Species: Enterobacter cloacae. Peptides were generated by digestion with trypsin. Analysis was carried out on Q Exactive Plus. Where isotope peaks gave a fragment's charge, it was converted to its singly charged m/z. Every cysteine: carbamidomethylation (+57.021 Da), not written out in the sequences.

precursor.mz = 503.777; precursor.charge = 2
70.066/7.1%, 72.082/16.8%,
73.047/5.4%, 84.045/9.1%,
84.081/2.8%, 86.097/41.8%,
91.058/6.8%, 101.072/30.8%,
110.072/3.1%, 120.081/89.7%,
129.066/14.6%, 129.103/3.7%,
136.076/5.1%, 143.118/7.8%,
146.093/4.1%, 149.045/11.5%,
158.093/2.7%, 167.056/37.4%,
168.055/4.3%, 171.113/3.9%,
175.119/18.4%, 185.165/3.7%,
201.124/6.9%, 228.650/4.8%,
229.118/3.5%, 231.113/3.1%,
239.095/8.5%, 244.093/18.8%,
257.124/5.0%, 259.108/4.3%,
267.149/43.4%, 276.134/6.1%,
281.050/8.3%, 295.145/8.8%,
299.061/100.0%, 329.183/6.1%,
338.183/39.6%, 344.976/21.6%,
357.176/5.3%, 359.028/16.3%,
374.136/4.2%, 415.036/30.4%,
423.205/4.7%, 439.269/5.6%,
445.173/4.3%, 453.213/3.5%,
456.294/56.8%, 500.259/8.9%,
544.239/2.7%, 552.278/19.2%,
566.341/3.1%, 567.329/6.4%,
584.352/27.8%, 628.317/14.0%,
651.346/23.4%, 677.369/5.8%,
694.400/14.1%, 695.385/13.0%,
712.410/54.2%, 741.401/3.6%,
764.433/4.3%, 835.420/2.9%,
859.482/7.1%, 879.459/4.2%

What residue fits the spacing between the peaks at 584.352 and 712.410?
Observed difference: 128.058. Matching residue: glutamine (Q). Residue mass: 128.059.

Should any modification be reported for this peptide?
No modifications to list.

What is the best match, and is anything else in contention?
FFQQPALR (0.99)

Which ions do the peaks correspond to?
175.119 (y1), 456.294 (y4), 228.650 (y4^2+), 584.352 (y5), 712.410 (y6), 859.482 (y7), 295.145 (b2), 423.205 (b3), 158.093 (y1-NH3), 439.269 (y4-NH3), 567.329 (y5-NH3), 695.385 (y6-NH3), 267.149 (a2), 257.124 (internal QQ), 276.134 (internal FQ), 70.066 (immonium P), 84.045 (immonium Q-NH3), 86.097 (immonium L/I), 101.072 (immonium Q), 120.081 (immonium F)

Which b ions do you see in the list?
b2 and b3.